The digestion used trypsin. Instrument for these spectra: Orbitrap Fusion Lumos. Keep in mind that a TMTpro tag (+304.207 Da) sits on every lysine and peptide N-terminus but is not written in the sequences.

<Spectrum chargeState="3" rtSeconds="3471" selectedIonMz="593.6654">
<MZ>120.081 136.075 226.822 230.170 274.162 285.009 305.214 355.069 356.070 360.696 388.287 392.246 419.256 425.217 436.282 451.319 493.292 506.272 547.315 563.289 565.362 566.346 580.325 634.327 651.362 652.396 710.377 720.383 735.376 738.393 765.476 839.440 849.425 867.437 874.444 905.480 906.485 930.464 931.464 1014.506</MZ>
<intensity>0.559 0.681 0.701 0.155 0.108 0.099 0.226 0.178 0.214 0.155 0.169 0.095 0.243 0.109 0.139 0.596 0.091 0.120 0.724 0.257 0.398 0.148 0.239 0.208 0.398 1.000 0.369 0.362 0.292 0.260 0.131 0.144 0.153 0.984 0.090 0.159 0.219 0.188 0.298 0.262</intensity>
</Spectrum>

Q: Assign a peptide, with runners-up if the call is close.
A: STSASEFISNK (0.99)

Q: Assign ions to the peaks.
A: 652.396 [y3]; 867.437 [b6]; 451.319 [y1]; 120.081 [Imm-F]; 651.362 [b4]; 565.362 [y2]; 720.383 [b5-H2O]; 1014.506 [b7]; 738.393 [b5]; 580.325 [b3]; 305.214 [tag ion]; 849.425 [b6-H2O]; 839.440 [a6]; 765.476 [y4]; 392.246 [b1]; 493.292 [b2]
Likely co-fragmented peptide: NQYYGITAGPAYR (3+), giving 506.272 [y4]; 547.315 [b2]; 563.289 [y5]; 634.327 [y6]; 710.377 [b3]; 735.376 [y7]; 905.480 [y9]; 930.464 [b5]